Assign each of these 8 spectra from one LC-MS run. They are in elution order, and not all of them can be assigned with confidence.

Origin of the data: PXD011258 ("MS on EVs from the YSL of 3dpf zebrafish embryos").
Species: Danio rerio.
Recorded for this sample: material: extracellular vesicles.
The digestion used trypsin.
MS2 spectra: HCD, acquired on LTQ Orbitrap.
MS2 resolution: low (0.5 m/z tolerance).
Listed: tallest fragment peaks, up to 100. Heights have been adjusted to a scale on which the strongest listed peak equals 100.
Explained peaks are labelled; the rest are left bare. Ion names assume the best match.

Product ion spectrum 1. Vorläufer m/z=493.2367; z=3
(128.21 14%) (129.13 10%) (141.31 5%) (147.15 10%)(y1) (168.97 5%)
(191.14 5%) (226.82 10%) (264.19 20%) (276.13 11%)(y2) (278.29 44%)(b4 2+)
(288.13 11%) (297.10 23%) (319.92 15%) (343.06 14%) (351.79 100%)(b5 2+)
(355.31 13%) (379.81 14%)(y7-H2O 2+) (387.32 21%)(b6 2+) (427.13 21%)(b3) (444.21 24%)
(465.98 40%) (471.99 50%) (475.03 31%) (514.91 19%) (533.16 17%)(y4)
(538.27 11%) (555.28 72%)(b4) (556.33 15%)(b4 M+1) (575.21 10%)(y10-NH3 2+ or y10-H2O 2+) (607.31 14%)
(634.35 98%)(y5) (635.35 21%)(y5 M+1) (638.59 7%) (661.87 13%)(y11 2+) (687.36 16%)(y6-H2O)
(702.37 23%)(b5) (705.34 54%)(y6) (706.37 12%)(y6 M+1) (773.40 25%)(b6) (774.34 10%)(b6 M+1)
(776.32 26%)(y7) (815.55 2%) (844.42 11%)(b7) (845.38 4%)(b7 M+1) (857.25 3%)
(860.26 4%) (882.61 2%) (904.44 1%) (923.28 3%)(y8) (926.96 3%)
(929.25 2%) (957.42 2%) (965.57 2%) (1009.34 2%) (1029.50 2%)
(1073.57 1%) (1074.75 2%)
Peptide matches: {"[Acetyl]-IRDQM[Oxidation]AATEQEK": "fairly confident"}

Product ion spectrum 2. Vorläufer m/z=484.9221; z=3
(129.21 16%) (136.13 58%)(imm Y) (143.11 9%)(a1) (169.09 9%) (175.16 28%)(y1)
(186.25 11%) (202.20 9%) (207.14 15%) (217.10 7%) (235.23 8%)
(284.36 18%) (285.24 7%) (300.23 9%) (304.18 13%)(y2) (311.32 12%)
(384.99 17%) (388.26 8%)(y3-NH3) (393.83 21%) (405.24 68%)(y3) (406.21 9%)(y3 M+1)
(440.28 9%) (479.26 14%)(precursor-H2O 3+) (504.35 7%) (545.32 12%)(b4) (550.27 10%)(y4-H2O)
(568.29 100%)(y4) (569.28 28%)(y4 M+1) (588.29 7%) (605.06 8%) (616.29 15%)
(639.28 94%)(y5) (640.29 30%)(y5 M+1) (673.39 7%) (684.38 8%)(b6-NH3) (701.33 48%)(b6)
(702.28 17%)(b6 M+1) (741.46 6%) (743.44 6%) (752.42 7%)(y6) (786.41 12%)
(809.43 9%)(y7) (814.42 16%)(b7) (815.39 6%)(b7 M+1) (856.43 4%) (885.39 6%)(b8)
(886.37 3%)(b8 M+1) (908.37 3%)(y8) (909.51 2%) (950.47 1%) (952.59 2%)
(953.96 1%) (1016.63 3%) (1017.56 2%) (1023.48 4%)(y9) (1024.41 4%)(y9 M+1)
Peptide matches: {"[Carbamidomethyl]-IMKDVGLAYTER": "doubtful", "IMK[Carbamidomethyl]DVGLAYTER": "doubtful", "IM[Carbamidomethyl]KDVGLAYTER": "doubtful"}
The site of the modification is ambiguous.

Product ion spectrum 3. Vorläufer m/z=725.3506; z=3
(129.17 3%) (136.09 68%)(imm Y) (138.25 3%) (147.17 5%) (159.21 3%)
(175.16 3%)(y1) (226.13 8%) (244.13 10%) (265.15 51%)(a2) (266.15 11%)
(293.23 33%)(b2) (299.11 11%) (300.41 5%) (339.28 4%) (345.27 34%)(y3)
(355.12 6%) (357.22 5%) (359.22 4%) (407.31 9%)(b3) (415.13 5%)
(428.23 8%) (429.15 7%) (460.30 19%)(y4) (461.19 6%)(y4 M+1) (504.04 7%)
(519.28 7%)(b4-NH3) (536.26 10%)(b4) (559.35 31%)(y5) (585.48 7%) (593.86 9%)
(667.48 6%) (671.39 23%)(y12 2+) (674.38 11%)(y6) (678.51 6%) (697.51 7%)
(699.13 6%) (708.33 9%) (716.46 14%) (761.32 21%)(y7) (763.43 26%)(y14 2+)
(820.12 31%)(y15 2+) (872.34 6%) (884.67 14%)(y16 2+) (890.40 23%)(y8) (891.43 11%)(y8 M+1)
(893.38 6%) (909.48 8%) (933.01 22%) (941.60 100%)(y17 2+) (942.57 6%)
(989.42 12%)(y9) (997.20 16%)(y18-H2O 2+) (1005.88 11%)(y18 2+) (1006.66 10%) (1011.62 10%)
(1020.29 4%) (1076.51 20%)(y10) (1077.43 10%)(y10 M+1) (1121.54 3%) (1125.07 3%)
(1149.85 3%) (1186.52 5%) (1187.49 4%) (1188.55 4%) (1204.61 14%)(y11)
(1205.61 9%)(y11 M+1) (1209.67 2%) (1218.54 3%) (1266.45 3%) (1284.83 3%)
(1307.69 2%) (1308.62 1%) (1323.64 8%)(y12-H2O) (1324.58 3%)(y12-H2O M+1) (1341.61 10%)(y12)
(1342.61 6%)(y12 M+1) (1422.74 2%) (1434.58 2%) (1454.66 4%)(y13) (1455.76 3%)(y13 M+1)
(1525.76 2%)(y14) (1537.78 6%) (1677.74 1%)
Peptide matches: {"YENELALHQSVESDVN[Deamidated]GLR": "confident"}

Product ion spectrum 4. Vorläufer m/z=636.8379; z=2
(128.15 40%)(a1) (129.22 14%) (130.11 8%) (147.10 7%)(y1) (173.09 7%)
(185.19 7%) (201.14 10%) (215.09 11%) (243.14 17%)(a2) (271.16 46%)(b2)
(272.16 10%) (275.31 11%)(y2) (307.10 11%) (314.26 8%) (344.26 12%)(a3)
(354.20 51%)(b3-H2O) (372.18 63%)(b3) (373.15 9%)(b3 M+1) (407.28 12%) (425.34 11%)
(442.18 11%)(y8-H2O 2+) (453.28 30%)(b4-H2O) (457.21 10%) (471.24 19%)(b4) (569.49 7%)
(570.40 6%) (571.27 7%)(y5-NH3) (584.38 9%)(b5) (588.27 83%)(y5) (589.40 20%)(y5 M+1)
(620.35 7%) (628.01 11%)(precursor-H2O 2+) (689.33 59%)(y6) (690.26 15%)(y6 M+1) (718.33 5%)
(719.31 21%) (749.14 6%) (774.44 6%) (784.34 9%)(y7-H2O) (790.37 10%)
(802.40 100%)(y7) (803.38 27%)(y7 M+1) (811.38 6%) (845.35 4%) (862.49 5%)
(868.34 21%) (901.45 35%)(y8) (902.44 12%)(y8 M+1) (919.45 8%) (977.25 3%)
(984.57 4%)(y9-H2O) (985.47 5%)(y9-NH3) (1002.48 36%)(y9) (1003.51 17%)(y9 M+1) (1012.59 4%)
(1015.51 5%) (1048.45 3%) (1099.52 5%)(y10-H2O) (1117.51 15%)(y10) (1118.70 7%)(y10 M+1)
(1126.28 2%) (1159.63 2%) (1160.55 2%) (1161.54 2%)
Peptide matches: {"[Acetyl]-IDTVLTPSEQK": "fairly confident"}

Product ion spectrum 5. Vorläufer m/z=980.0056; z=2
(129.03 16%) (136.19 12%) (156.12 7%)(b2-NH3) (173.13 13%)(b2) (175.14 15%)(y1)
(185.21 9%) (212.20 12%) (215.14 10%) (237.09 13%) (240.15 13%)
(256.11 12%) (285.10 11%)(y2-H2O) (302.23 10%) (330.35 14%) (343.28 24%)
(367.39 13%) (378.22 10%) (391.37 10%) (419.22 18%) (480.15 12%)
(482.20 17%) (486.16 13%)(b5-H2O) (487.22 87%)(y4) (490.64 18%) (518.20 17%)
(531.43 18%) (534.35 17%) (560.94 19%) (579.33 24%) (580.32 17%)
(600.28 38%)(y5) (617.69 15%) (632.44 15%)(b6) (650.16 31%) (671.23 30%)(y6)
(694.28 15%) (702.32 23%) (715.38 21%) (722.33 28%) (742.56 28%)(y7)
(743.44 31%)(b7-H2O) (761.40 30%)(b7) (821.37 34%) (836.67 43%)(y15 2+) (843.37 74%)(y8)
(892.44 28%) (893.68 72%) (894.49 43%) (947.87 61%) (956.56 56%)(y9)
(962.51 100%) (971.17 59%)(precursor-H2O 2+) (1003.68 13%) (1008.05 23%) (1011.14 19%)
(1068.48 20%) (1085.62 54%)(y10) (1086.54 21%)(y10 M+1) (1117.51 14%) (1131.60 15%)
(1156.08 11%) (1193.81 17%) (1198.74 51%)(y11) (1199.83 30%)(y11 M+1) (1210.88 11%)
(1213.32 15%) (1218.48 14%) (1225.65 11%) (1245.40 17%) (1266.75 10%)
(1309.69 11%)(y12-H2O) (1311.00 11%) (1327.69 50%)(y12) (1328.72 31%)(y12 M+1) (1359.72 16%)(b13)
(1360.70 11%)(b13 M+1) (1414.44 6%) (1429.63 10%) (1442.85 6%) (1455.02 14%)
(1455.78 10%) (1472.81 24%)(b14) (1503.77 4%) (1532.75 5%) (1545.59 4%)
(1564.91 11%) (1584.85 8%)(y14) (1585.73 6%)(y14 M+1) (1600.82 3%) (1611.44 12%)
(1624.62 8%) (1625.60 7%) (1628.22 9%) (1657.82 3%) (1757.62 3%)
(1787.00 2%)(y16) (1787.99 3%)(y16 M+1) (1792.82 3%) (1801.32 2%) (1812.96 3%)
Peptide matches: {"ATN[Deamidated]SEKEIELTAALPSQR": "confident"}

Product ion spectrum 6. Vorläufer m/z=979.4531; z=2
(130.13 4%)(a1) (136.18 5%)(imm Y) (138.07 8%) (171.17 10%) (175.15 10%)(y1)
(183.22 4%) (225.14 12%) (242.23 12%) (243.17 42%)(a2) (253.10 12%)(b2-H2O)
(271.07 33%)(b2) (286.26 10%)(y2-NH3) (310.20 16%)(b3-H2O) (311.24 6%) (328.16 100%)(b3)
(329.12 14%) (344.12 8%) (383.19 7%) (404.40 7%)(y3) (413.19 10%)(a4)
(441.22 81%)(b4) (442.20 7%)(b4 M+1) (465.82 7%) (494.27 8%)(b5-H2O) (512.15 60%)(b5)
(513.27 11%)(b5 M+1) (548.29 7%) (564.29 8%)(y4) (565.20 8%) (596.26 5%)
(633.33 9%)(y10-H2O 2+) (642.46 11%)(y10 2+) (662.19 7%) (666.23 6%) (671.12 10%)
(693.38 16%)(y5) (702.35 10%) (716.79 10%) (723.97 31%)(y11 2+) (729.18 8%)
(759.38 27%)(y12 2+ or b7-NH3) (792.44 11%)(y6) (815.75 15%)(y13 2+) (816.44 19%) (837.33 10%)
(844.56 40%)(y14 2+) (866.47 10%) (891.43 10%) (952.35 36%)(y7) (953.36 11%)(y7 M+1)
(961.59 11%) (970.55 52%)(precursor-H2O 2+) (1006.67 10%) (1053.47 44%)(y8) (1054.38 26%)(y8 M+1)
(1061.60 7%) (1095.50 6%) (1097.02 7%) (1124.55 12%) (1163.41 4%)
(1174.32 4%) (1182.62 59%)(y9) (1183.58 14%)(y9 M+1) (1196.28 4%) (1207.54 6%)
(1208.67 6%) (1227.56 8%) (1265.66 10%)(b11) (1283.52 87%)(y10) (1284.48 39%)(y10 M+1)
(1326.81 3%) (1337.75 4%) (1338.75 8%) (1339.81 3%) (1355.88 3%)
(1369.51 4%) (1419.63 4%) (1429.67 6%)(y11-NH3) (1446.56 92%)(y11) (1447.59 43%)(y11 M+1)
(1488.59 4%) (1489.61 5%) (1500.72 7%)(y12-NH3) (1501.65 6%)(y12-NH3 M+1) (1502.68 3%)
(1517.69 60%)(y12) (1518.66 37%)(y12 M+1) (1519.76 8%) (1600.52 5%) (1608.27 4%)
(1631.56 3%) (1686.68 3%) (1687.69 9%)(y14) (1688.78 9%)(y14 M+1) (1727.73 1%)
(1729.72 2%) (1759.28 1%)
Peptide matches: {"[Acetyl]-DIGLAYTETC[Carbamidomethyl]VEC[Carbamidomethyl]TKR": "leaning"}

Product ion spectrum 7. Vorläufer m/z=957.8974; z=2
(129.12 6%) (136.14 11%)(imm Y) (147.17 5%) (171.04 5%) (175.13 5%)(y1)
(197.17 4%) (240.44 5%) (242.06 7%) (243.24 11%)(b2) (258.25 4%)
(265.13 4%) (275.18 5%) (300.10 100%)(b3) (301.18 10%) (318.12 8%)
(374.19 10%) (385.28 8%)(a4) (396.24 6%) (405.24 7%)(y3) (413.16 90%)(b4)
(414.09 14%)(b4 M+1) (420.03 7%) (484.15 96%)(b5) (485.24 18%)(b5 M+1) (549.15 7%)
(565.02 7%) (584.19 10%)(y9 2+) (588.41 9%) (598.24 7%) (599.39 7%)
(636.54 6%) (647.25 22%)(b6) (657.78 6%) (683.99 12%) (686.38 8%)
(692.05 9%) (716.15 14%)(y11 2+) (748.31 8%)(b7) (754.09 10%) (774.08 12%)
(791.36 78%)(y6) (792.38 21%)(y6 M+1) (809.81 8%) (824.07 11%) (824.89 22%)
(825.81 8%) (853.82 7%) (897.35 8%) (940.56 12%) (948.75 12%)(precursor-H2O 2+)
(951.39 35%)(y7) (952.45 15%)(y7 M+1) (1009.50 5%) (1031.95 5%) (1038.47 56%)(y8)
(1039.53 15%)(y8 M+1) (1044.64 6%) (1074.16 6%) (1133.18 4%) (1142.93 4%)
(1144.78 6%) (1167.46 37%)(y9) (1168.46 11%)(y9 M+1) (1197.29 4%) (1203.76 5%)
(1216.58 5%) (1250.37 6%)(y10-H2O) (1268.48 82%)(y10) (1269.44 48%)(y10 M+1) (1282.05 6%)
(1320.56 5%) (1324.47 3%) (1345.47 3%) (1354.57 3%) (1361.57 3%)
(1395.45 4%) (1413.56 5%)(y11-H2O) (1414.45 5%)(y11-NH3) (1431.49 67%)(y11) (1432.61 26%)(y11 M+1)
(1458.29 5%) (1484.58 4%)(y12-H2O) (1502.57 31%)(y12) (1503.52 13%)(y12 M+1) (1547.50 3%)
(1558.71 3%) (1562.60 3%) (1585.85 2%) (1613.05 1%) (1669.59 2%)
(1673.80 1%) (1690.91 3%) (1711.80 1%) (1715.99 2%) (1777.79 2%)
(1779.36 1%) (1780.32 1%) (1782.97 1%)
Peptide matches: {"[Formyl]-DVGLAYTESC[Carbamidomethyl]PEC[Carbamidomethyl]TER": "fairly confident"}

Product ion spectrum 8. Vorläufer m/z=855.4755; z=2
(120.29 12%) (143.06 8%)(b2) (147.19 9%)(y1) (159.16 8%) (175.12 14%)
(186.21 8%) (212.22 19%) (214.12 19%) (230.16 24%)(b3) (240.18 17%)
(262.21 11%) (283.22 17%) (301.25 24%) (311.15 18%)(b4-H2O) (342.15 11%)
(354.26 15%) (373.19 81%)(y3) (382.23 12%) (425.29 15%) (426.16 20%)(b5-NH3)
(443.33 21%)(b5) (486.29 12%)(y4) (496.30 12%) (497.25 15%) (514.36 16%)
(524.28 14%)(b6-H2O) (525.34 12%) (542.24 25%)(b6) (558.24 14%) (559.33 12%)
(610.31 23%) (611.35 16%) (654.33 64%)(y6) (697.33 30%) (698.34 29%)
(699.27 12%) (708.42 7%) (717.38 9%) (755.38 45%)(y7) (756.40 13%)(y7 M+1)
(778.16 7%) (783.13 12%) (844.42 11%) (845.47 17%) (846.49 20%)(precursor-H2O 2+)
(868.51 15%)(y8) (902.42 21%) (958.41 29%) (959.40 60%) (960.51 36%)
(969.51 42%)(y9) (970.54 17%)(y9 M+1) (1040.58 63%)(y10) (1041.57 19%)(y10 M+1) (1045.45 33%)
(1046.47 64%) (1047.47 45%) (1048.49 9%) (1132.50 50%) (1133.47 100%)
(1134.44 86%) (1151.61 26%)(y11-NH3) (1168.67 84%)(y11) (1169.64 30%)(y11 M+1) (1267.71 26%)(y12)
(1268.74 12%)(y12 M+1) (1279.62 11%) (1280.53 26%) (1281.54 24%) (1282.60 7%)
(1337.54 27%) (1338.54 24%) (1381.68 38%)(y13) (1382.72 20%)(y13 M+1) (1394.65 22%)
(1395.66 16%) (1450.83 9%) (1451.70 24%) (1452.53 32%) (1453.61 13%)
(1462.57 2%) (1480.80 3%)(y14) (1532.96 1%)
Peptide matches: {"AASVNVQATITPALPEK": "confident"}